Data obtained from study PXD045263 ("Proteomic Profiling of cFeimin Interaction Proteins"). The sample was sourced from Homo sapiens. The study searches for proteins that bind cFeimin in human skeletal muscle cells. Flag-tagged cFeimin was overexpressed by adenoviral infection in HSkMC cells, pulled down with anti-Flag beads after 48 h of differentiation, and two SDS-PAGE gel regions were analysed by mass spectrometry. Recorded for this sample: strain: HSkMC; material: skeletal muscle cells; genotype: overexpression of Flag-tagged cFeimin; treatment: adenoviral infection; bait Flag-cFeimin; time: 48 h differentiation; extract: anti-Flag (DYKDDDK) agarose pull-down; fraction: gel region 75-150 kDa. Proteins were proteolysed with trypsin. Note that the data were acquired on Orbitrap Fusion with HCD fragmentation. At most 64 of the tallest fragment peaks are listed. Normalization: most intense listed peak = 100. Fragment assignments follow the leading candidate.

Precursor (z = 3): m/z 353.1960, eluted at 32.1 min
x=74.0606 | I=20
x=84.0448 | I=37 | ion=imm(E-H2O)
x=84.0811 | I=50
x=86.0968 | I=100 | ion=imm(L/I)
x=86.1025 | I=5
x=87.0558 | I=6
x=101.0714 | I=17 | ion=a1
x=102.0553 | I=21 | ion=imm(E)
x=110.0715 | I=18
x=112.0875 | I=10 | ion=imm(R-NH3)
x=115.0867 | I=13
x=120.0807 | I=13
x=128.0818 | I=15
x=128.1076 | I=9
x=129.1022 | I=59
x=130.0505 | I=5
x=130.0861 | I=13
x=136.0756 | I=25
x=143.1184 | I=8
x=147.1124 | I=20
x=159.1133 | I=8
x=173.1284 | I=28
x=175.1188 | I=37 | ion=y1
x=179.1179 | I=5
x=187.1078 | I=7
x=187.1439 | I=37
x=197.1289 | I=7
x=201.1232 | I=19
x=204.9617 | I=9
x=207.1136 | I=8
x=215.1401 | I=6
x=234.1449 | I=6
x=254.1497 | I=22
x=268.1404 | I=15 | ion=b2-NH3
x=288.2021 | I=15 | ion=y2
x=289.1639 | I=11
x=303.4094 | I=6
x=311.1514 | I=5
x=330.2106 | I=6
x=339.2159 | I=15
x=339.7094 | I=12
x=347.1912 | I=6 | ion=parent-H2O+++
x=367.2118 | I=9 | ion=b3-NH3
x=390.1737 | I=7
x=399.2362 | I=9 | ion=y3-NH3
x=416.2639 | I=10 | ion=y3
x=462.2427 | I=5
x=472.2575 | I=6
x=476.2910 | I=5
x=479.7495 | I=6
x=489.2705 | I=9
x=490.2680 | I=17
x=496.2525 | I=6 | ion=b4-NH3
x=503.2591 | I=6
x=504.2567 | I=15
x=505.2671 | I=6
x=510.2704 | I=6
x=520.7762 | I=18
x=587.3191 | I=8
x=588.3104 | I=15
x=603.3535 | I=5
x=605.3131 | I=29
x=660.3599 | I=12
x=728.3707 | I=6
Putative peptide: QRVEEQLR
Probability correct: 90%
Theoretical neutral mass: 1056.5676 Da; Bonds covered: 3 of 7; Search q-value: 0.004; Taxon: Homo sapiens; Residues whose order the peaks leave open: Q1-E5